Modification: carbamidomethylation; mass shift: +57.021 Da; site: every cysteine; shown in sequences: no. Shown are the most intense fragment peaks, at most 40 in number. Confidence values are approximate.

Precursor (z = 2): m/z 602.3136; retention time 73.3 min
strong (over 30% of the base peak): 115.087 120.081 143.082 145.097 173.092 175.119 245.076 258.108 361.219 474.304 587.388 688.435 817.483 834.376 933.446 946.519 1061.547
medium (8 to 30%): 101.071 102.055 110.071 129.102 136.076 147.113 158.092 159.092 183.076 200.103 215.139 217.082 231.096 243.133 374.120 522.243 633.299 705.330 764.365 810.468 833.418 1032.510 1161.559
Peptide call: AADEETLLSVR
Estimated confidence: very high
Alternative assignments: -
Mass error: -1.4 ppm
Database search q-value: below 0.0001
Observed mass: 1202.613 Da
Order not shown by the fragments: S9-V10
Identified fragments:
175.119 y1
361.219 y3
474.304 y4
587.388 y5
688.435 y6
817.483 y7
946.519 y8
1061.547 y9
143.082 b2
258.108 b3
158.092 y1-NH3
115.087 a2
215.139 int. TL
217.082 int. DE-CO
231.096 int. ET
245.076 int. DE
374.120 int. DEE
102.055 immonium E

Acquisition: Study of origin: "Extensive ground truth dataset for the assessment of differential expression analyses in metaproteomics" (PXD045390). Proteins were proteolysed with trypsin. The mass spectrometer used was Orbitrap Exploris 480, with HCD as the fragmentation method.